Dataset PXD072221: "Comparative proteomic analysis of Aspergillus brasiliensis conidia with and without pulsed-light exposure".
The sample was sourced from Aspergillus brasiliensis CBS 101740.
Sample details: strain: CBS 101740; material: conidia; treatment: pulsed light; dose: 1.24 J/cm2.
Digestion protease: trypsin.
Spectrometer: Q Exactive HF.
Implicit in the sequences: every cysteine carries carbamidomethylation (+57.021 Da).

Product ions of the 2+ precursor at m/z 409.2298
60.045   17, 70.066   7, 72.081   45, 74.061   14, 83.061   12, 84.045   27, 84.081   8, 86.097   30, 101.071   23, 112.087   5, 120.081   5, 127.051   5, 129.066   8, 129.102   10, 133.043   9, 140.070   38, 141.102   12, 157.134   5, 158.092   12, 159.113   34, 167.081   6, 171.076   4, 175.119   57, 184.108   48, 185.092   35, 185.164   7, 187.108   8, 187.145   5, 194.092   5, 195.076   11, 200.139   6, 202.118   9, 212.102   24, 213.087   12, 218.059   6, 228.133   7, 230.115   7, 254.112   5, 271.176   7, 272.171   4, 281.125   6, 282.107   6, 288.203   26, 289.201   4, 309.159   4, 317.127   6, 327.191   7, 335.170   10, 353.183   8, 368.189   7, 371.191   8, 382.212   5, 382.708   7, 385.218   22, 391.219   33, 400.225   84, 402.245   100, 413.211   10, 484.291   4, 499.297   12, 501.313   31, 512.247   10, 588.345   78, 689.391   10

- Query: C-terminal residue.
  Arginine (R)

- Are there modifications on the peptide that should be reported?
  Negative.

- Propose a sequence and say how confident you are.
  QTSVNLR
How sure: 99%
Lower-ranked matches: nothing close

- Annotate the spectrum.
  {"imm(S)": 60.05, "imm(V)": 72.08, "imm(T)": 74.06, "imm(Q-17)": 84.05, "imm(L/I)": 86.10, "a1": 101.07, "imm(R-17)": 112.09, "y1-17": 158.09, "int. SV-28": 159.11, "y1": 175.12, "int. SV": 187.11, "int. NL-28": 200.14, "a2": 202.12, "b2-18": 212.10, "b2-17": 213.09, "int. NL": 228.13, "b2": 230.12, "y2-17": 271.18, "y2": 288.20, "y3-17": 385.22, "precursor-18(2+)": 400.23, "y3": 402.25, "y4-17": 484.29, "y4": 501.31, "b5-18": 512.25, "y5": 588.35, "y6": 689.39}